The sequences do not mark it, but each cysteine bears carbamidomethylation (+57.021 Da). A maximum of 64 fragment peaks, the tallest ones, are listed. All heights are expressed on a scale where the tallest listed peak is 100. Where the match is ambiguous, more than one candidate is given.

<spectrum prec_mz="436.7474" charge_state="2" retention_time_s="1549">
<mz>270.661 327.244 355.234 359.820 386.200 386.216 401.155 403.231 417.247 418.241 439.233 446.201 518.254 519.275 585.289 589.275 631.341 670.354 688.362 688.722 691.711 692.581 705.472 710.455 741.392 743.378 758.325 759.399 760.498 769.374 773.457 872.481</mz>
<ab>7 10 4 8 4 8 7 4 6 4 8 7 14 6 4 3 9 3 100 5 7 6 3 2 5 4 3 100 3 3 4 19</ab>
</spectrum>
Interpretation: IAGLDVER
Estimated probability: 85%
Modified residues: none
Calculated mass: 871.4763 Da
Mass error: +4.5 ppm
Explained intensity: 70%
Backbone bonds with an ion: 5 of 7
Residues whose order the peaks leave open: V6-R8
Matched peaks: 355.234 (b4); 386.200 (y3-NH3); 403.231 (y3); 518.254 (y4); 631.341 (y5); 670.354 (y6-H2O); 688.362 (y6); 741.392 (y7-H2O); 759.399 (y7); 872.481 (p)

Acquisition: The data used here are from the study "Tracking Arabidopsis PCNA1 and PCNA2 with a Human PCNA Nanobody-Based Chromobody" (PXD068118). The sample derives from Arabidopsis thaliana. Conditions of this sample: material: flower buds; genotype: pPCNA1-PCNA1-TagRFP expressing; treatment: pull-down with RFP-Trap; extract: formaldehyde cross-linked RFP-Trap immunoprecipitate. The proteins were cleaved with trypsin. Instrument used: timsTOF Pro 2.